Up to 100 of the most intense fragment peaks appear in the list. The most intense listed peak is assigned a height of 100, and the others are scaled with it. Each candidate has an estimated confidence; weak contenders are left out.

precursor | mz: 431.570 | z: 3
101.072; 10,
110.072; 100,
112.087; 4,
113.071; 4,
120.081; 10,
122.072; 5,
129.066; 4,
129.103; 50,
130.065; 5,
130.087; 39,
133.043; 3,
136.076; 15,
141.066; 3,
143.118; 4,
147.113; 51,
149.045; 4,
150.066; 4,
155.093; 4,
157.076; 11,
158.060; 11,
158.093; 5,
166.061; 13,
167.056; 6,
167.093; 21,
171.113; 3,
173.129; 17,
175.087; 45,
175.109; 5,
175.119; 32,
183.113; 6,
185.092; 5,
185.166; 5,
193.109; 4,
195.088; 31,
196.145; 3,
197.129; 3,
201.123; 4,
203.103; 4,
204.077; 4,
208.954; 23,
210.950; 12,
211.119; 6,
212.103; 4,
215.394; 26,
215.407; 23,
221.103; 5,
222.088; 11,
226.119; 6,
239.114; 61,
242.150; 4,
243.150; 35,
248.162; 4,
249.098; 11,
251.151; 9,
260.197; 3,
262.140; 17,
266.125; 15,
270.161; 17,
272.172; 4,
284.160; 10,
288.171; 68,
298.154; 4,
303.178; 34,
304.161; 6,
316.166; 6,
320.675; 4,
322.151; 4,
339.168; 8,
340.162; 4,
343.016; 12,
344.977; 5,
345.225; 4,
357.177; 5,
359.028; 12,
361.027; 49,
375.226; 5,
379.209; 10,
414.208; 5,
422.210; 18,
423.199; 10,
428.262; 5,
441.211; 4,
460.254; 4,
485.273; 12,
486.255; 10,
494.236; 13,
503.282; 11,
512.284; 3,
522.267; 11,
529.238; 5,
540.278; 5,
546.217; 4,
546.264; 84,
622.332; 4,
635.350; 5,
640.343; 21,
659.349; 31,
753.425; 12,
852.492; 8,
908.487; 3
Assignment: THTTVIHQLDK
Confidence: 0.99
Close rivals: none close
Mods: none
Chemical formula: C56H93N17O18
Calculated mass: 1291.6884 Da
Matched intensity: 36%
Bond coverage: 9 of 10
Protein match: LETM1 domain-containing protein 1 (LETMD1, Q6P1Q0)
Position in protein: 278-288
Taxon: Homo sapiens
Order taken from the database: T1-H2
Fragment ions: Q immonium 101.072; H immonium 110.072; y1-H2O 129.103; y1-NH3 130.087; y1 147.113; a2 211.119; b4-H2O²⁺ 212.103; b2-H2O 221.103; b2 239.114; y2 262.140; y5²⁺ 320.675; b3-H2O 322.151; b3 340.162; int QLD 357.177; y3 375.226; int IHQ 379.209; b4-H2O 423.199; b4 441.211; y4-H2O 485.273; y4-NH3 486.255; int HQLD 494.236; y4 503.282; a5 512.284; b5-H2O 522.267; b5 540.278; y5-H2O 622.332; b6-H2O 635.350; y5 640.343; y6 753.425; y7 852.492

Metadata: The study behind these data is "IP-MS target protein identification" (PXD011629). The proteins underwent trypsin digestion. Fragmentation: HCD.